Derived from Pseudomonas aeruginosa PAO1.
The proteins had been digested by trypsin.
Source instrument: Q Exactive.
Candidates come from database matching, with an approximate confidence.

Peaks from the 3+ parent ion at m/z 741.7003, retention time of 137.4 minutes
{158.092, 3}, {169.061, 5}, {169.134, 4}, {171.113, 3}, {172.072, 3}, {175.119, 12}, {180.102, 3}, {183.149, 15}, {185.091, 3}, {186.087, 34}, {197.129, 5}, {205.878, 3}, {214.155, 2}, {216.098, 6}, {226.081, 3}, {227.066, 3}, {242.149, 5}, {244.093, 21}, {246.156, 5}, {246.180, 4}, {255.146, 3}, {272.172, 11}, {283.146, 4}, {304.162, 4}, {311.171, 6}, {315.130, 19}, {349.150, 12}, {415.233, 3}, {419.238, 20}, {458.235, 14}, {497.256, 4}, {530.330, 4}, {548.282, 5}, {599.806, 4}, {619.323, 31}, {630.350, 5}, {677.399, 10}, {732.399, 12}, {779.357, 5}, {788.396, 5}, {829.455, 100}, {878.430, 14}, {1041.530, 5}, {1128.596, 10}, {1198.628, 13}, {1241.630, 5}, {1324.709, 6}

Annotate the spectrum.
mz,ion
175.119,y_1
272.172,y_2
419.238,y_3
548.282,y_4
619.323,y_5
732.399,y_6
829.455,y_7
415.233,y_7^2
1128.596,y_10
1324.709,y_12
186.087,b_2
349.150,b_3
255.146,y_2-NH3
169.061,b_2-NH3
158.092,a_2
169.134,internal PV-CO
172.072,internal NG
185.091,internal SP
197.129,internal PV
216.098,internal TN
311.171,internal PVN

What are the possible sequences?
GQYFTNTSPVNGQPIAEFPR (prob. 99%)